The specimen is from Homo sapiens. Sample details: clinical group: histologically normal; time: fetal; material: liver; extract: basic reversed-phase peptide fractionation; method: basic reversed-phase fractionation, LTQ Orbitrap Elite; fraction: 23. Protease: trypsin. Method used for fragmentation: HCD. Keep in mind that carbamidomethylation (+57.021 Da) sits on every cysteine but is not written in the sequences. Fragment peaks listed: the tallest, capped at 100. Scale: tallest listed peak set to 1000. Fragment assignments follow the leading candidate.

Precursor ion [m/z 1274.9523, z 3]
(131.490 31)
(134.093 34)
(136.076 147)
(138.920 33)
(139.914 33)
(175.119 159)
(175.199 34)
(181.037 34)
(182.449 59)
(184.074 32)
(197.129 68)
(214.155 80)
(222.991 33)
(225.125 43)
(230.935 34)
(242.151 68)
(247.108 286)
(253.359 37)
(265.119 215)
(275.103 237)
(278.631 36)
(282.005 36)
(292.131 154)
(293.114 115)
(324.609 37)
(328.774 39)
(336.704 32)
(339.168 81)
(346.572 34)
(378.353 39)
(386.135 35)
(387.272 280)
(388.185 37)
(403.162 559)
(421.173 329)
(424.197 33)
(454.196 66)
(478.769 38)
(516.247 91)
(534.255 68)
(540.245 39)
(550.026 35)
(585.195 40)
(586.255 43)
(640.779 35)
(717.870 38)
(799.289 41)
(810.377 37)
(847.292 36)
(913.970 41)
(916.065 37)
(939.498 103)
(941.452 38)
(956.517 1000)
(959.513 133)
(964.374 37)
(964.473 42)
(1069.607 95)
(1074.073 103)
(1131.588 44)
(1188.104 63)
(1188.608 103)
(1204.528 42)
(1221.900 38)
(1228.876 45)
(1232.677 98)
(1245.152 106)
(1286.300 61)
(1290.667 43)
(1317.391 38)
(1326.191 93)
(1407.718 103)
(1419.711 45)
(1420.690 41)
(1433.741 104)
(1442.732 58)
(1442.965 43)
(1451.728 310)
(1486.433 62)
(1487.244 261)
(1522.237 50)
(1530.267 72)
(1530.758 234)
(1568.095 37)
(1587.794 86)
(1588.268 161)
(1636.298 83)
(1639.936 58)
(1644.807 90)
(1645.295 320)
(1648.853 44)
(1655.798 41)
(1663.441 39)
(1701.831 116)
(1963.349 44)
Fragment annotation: 175.119 [y1 +R], 387.272 [y3 +VL], 956.517 [y8], 478.769 [y8^2], 1069.607 [y9 +I], 1232.677 [y10 +Y], 1433.741 [y12 +SN], 1074.073 [y18^2], 1131.588 [y19^2 +D], 1188.608 [y20^2 +N], 1245.152 [y21^2 +L], 1451.728 [y24^2 +SYY], 1487.244 [y25^2 +A], 1530.758 [y26^2 +S], 1588.268 [y27^2 +D], 1645.295 [y28^2 +N], 1701.831 [y29^2 +L], 293.114 [b2 +EY], 421.173 [b3 +Q], 534.255 [b4 +L], 939.498 [y8-NH3], 1442.732 [y24-H2O^2], 1522.237 [y26-NH3^2], 1636.298 [y28-H2O^2], 275.103 [b2-H2O], 403.162 [b3-H2O], 516.247 [b4-H2O], 265.119 [a2], 214.155 [int. QL-CO], 242.151 [int. QL], 292.131 [int. YQ], 136.076 [immonium Y]
Sequence: EYQLNDSASYYLNDLDRISQ[Deamidated]SNYIPTQQDVLR (0.45); EYQLNDSASYYLN[Deamidated]DLDRISQSNYIPTQQDVLR (0.30); EYQLNDSASYYLNDLDRISQSN[Deamidated]YIPTQQDVLR (0.05); EYQLNDSASYYLNDLDRISQSNYIPTQQDVLR selected as M+1 (0.05)
Organism: Homo sapiens
Precursor neutral mass: 3821.835 Da